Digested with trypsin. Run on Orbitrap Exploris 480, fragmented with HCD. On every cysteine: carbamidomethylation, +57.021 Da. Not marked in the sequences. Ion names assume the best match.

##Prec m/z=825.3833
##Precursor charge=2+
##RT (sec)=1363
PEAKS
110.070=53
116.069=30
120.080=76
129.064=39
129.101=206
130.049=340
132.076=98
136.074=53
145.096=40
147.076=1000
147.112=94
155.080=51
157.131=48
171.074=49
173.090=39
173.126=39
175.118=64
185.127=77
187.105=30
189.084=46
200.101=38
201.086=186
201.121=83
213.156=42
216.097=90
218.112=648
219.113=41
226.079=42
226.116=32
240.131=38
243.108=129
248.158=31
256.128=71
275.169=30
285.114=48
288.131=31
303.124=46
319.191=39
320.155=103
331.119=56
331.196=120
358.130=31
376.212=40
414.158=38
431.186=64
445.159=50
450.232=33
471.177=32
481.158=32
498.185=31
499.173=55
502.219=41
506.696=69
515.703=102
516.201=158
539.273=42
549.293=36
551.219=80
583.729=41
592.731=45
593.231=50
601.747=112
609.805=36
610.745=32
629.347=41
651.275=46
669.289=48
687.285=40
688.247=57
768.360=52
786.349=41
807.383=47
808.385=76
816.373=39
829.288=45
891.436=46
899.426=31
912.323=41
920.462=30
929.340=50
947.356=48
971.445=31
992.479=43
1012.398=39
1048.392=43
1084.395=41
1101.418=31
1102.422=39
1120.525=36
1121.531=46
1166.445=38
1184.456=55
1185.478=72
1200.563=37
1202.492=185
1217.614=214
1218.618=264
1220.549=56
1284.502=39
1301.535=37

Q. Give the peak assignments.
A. 147.076 -> y1 +Q, 218.112 -> y2 +A, 331.196 -> y3 +L, 216.097 -> b2 +TN, 331.119 -> b3 +D, 445.159 -> b4 +N, 516.201 -> b5 +A, 688.247 -> b7 +GD, 947.356 -> b10 +GTT, 129.064 -> y1-H2O, 130.049 -> y1-NH3, 200.101 -> y2-H2O, 201.086 -> y2-NH3, 498.185 -> b5-H2O, 499.173 -> b5-NH3, 829.288 -> b9-NH3, 1102.422 -> b12-NH3, 1202.492 -> b13-H2O, 303.124 -> a3, 816.373 -> prec-H2O 2+, 145.096 -> int(TA-CO), 155.080 -> int(TA-H2O), 157.131 -> int(LA-CO), 173.090 -> int(TA), 173.126 -> int(TV-CO), 185.127 -> int(LA), 201.121 -> int(TV), 243.108 -> int(NAG), 358.130 -> int(DNAG)

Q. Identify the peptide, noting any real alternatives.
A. TNDNAGDGTTTATVLAQ - high, 99%

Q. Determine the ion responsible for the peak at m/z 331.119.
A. It is b3 at m/z 331.119: the first 3 residues (TND), charge 1+.

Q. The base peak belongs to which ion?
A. m/z: 147.076 | Ion: y1 | Description: the last residue (Q), charge 1+

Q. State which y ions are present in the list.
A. y1, y2 and y3.

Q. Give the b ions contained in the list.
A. b2, b3, b4, b5, b7 and b10.